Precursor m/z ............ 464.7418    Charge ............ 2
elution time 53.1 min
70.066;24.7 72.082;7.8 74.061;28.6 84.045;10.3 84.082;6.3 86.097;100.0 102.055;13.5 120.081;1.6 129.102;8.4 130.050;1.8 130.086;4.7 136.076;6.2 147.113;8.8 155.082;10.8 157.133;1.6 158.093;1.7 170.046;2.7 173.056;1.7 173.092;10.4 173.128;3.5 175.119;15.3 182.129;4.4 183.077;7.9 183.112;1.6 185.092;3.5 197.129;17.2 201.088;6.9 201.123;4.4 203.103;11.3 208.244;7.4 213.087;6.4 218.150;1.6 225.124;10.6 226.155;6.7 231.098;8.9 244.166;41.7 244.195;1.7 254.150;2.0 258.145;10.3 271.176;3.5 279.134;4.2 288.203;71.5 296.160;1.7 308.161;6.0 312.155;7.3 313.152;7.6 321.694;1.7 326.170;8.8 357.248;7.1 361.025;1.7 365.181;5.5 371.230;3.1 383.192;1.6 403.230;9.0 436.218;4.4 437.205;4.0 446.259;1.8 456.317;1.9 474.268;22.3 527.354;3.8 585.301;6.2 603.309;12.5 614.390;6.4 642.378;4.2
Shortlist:
1. [Gln->pyro-Glu]-QLTEADLR: 0.99
Modifications: cyclisation to pyroglutamate on the N-terminus; Molecular formula: C39H65N11O15; Precursor error: +3.1 ppm; Intensity explained: 62%; Bonds covered: 6 of 7; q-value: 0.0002; Source protein: Membrane palmitoylated protein 2 (MPP2, A0ABI7ZK92); Residues: 536-543; Residues the ladder does not order: Q1-L2
Ions assigned:
mz,ion
175.12,y1
288.20,y2
403.23,y3
474.27,y4
603.31,y5
225.12,b2
326.17,b3
158.09,y1-17
271.18,y2-17
585.30,y5-18
308.16,b3-18
437.21,b4-18
84.05,a1
197.13,a2
173.09,int(EA-28)
183.08,int(EA-18)
201.09,int(EA)
203.10,int(TE-28)
213.09,int(TE-18)
231.10,int(TE)
74.06,Imm-T
86.10,Imm-L/I
102.06,Imm-E

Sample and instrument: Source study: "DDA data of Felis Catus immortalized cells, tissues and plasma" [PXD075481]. Species: Felis catus. Sample details: material: brain tissue; health: healthy. Protease used: trypsin. Spectra were recorded on Q Exactive HF using HCD fragmentation.